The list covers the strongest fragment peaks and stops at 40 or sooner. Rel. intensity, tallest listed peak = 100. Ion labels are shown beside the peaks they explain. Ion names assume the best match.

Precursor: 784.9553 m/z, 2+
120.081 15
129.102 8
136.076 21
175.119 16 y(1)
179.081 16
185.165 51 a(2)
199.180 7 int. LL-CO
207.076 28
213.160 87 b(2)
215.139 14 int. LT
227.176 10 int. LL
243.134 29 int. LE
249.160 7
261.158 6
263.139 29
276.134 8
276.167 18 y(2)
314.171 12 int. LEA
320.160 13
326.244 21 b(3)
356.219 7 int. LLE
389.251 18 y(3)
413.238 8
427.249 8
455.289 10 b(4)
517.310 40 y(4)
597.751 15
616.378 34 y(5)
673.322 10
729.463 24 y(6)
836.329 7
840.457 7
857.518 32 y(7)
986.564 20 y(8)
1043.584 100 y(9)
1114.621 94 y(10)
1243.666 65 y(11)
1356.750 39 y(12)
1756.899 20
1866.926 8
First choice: VLLEAGEQLVQLTR
Confidence in the match: 99%
Modifications: none; Theoretical neutral mass: 1567.8934 Da; Error: +1.7 ppm; Precursor neutral mass: 1567.896 Da; Residues the ladder does not order: V1-L2

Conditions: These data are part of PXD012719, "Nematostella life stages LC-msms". Organism of origin: Nematostella vectensis. enzyme=trypsin. The instrument was Q Exactive. Fragment peaks have been charge-reduced to 1+ wherever their charge could be determined.